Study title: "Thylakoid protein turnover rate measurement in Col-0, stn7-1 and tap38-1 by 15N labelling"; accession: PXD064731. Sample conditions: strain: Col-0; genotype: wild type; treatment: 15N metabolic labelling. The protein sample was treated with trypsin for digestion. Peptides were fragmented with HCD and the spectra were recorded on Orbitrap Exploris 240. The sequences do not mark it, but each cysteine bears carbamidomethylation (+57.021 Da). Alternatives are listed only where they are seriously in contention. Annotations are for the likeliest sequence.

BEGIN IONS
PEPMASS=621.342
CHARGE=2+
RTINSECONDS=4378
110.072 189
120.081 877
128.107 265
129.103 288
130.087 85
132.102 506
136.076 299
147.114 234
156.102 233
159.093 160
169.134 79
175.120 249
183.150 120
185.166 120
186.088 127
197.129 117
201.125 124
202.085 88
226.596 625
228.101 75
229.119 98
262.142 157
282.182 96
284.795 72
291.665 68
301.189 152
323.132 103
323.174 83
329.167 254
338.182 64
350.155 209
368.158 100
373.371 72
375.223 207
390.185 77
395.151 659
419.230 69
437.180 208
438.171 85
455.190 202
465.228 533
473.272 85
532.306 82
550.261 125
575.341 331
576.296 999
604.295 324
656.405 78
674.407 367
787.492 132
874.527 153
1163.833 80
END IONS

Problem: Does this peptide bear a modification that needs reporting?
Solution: Yes, it has cyclisation to pyroglutamate on the N-terminus.

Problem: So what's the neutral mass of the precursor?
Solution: In daltons, 1240.669, from (m/z − 1.00728) × 2.

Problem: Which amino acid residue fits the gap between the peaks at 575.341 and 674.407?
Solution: The match is valine (V): gap 99.066, residue mass 99.068.

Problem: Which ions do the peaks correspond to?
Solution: 147.114 y1 | 262.142 y2 | 375.223 y3 | 575.341 y5 | 674.407 y6 | 787.492 y7 | 874.527 y8 | 368.158 b4 | 455.190 b5 | 129.103 y1-H2O | 130.087 y1-NH3 | 656.405 y6-H2O | 437.180 b5-H2O | 550.261 b6-H2O

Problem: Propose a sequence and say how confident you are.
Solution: [-17.0265]-QAANSLVSLLDK
Assignment confidence: 99%

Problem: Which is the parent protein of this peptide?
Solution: Apyrase 2 (APY2, Q9SPM5), residues 121 to 132; number of other genes with the same peptide: 4.

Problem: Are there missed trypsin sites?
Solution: Count: 0.

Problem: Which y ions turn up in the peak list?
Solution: y1, y2, y3, y5, y6, y7 and y8.

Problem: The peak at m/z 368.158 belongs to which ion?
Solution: The ion observed at m/z 368.158 is b4. It represents the first 4 residues (QAAN), charge 1+.